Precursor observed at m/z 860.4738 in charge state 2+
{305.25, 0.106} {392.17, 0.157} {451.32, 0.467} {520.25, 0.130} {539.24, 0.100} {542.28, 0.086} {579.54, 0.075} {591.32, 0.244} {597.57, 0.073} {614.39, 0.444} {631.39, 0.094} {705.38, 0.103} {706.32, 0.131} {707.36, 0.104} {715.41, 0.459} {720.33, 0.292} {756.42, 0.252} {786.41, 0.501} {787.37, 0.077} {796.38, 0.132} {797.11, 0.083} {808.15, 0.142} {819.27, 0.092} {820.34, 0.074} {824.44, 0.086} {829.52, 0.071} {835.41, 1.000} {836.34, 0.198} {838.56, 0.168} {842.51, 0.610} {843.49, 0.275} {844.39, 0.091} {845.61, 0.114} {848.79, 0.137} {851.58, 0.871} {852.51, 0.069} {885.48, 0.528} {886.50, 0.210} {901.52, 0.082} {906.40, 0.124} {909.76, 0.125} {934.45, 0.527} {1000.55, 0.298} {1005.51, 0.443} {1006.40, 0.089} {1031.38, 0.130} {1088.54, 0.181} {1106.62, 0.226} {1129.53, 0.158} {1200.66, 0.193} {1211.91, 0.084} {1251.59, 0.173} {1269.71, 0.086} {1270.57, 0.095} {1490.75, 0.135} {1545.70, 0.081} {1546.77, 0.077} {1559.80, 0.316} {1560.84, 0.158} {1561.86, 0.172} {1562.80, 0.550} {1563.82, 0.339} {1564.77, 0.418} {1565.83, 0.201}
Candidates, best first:
1. (+304.21)-SQAEDVATYK(+304.21) - 99%
Theoretical neutral mass: 1718.9336 Da
Bond coverage: 9 of 9
Protein match: Histone acetyltransferase KAT2A (KAT2A, Q92830)
Protein positions: 280-289
Protein's organism: Homo sapiens
Observed mass: 1718.933 Da
Stretches of unproven order: none
Assignments:
392.17: b1+
451.32: y1+
520.25: b2+
591.32: b3+
614.39: y2+
715.41: y3+
720.33: b4+
786.41: y4+
787.37: y4+ iso1
835.41: b5+
836.34: b5+ iso1
851.58: parent-H2O++
885.48: y5+
886.50: y5+ iso1
934.45: b6+
1000.55: y6+
1005.51: b7+
1006.40: b7+ iso1
1088.54: b8-H2O+
1106.62: b8+
1129.53: y7+
1200.66: y8+
1251.59: b9-H2O+
1269.71: b9+

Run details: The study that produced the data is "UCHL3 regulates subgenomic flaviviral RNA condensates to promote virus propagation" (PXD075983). The biological material was derived from Homo sapiens. Conditions of this sample: strain: HEK293; material: streptavidin pulldown of cell lysate; extract: biotinylated proteins (BASU proximity labelling, streptavidin enrichment); mixed conditions: ZIKV sfRNA-BoxB or control RNA motif, Zika virus or mock infection. Cleavage enzyme: trypsin. Spectra were acquired by CID fragmentation; the instrument was Q Exactive HF. Fragment tolerance: 0.5 m/z.